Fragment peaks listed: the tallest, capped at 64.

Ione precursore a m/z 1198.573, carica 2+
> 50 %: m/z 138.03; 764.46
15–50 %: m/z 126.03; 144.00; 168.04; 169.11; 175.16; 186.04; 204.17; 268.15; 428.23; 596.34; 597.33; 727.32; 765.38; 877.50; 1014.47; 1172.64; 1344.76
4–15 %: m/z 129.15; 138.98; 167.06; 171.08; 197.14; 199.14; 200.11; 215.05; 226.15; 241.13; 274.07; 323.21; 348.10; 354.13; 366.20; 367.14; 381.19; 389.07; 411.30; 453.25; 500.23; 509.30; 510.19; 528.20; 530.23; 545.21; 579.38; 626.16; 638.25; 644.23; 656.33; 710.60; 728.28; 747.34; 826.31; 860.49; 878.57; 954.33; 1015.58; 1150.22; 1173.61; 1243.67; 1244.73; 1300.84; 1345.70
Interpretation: S[+79.9663]PTMEQAVQTASAHLPAPAPVGR
Match probability: 0.95
Other possibilities: SPT[+79.9663]MEQAVQTASAHLPAPAPVGR (prob. 0.05)
Localization is not certain.
PTMs: phosphorylation on S1; Backbone bonds with an ion: 11 of 22; From protein: Protein LSM14 homolog A (Lsm14a, Q8K2F8); Species: Mus musculus; Measured neutral mass: 2395.131 Da
Peak labels, assuming the first: 175.16: y1, 428.23: y4, 596.34: y6, 764.46: y8, 877.50: y9, 1014.47: y10, 1172.64: y12, 1243.67: y13, 1344.76: y14, 366.20: b3, 626.16: b5, 860.49: y9-NH3, 167.06: b2-H3PO4, 268.15: b3-H3PO4, 348.10: b3-H2O, 528.20: b5-H3PO4, 656.33: b6-H3PO4, 727.32: b7-H3PO4, 826.31: b8-H3PO4, 954.33: b9-H3PO4, 597.33: y6 M+1, 765.38: y8 M+1, 878.57: y9 M+1, 1015.58: y10 M+1, 1173.61: y12 M+1, 1244.73: y13 M+1, 1345.70: y14 M+1

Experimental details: The sample was prepared from Mus musculus. Recorded on Orbitrap Fusion Lumos. Low-resolution MS/MS; allow 0.5 m/z on fragment masses.